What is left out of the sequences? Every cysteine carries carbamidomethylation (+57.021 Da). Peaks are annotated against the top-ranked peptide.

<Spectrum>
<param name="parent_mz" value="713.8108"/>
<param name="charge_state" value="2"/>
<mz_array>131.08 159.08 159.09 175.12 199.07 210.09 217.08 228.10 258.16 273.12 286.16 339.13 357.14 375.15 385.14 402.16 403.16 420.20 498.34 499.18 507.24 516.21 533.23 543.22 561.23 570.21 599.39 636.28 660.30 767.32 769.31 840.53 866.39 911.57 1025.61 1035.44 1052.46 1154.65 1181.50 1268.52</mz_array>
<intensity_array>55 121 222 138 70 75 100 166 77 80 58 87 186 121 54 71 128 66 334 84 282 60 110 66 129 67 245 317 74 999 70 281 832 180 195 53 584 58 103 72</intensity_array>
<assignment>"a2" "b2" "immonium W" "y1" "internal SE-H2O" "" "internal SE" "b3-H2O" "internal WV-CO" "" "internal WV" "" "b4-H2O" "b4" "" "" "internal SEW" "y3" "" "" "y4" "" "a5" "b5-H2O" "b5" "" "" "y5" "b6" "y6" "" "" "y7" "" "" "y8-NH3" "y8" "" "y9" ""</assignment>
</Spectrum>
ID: ASSEWVMESMNR 99%
PTMs: none | Chemical formula: C58H91N17O21S2 | Mass error: +3.8 ppm | Matched intensity: 72% | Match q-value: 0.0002

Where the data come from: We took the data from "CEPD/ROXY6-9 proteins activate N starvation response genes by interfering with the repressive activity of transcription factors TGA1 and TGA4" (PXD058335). The biological source of the sample is Arabidopsis thaliana. The proteins were cleaved with trypsin. The instrument was Q Exactive HF. Fragment peaks have been charge-reduced to 1+ wherever their charge could be determined.